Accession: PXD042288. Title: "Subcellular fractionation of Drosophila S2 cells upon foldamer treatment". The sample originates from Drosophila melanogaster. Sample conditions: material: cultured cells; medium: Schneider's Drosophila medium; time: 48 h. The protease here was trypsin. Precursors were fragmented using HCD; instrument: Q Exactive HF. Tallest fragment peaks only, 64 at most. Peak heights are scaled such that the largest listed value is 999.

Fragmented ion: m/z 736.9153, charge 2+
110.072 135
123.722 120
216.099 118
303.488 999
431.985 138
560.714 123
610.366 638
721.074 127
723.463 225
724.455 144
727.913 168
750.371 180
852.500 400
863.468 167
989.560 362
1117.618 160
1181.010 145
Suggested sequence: ELLQHELPAPAVR (90%)
Precursor mass error: +0.9 ppm
Cleavages seen: 5 of 12
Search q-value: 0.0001
Precursor neutral mass: 1471.816 Da
Ion assignments:
110.072 135 Imm-H
123.722 120 ?
216.099 118 ?
303.488 999 ?
431.985 138 ?
560.714 123 ?
610.366 638 y6
721.074 127 ?
723.463 225 y7
724.455 144 ?
727.913 168 precursor-H2O^2
750.371 180 ?
852.500 400 y8
863.468 167 b7
989.560 362 y9
1117.618 160 y10
1181.010 145 ?